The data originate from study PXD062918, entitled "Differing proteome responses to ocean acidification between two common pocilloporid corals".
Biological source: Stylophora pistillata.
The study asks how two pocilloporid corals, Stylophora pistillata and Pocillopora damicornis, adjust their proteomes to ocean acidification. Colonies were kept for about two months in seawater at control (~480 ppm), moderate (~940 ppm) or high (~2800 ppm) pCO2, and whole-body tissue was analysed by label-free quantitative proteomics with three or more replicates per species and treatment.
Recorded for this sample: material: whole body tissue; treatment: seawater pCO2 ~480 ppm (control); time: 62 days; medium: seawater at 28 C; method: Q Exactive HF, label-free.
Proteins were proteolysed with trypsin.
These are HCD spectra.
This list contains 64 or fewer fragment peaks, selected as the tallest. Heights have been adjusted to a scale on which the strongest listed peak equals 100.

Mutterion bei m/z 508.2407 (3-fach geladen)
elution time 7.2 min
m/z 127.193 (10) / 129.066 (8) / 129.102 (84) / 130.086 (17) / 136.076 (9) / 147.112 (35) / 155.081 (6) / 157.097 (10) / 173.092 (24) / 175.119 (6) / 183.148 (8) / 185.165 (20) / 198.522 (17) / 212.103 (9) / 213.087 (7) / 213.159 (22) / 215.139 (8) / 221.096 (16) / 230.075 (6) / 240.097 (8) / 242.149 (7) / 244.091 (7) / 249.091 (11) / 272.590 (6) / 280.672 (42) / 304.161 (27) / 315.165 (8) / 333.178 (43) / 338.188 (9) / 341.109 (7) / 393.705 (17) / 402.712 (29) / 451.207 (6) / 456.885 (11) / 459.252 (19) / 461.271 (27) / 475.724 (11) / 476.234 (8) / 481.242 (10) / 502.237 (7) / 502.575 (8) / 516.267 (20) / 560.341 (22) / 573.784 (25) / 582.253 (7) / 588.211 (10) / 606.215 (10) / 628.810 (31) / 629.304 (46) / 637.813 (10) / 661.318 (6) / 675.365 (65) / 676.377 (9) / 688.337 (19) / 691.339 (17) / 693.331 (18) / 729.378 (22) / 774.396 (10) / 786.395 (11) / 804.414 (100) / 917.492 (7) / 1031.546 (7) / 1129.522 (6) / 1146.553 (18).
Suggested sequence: M[Oxidation]TQDNLEDVKGEK (confidence 99%)
Modified residues: oxidation on M1
Theoretical neutral mass: 1521.6981 Da
Matched intensity: 69%
Cleavages seen: 11 of 12
Stretches of unproven order: G11-E12
Fragment annotation:
804.414 y7
129.102 y1-H2O
675.365 y6
629.304 y11-NH3^2+
333.178 y3
280.672 y5^2+
147.112 y1
628.810 y11-H2O^2+
402.712 y7^2+
461.271 y4
573.784 y10^2+
560.341 y5
516.267 y9^2+
459.252 y8^2+
688.337 y12^2+
1146.553 y10
130.086 y1-NH3
393.705 y7-H2O^2+
221.096 a2
249.091 b2
786.395 y7-H2O
588.211 b5-H2O
606.215 b5
637.813 y11^2+
338.188 y6^2+
315.165 y3-H2O
502.575 p-H2O^3+ M+1
244.091 internal-QD
917.492 y8
1031.546 y9
502.237 p-H2O^3+
230.075 internal-DN
1129.522 y10-NH3